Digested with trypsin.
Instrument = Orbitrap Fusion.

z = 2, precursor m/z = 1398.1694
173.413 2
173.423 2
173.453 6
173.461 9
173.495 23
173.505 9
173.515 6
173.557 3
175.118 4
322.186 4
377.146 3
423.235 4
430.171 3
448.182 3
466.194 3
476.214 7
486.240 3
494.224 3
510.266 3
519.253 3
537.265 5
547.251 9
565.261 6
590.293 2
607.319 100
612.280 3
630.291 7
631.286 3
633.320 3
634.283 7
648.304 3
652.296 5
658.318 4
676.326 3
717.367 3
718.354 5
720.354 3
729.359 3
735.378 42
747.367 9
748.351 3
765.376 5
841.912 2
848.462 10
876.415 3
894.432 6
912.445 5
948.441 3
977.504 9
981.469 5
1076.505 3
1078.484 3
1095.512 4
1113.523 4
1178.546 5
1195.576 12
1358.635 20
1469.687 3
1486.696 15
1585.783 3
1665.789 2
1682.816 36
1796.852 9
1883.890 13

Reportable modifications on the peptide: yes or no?
Yes. Modification entry: dioxidation on W16.

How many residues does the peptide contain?
Its length is 24 residues.

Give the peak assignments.
y1 175.118, y2 322.186, y3 423.235, b5-H2O 448.182, b5 466.194, y4 510.266, a6 537.265, b6-H2O 547.251, b6 565.261, y5-NH3 590.293, y5 607.319, b7-H2O 634.283, b7 652.296, y6-H2O 717.367, y6-NH3 718.354, y6 735.378, b8-H2O 747.367, b8 765.376, y13²⁺ 841.912, y7 848.462, b9-H2O 894.432, b9 912.445, y8 977.504, b10-H2O 981.469, b11-H2O 1095.512, b11 1113.523, y9-NH3 1178.546, y9 1195.576, y10 1358.635, y11 1486.696, y13-NH3 1665.789, y13 1682.816, y14 1796.852, y15 1883.890

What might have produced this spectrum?
ASYSGVSLFSNPVQYW[Dioxidation]EIQPSTFR
Estimated probability: 90%

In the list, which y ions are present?
y1, y2, y3, y4, y5, y6, y7, y8, y9, y10, y11, y13, y14 and y15.

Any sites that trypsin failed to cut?
No site was missed.

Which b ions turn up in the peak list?
b5, b6, b7, b8, b9 and b11.

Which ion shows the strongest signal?
The m/z 607.319 peak is y5, meaning the last 5 residues (PSTFR), charge 1+.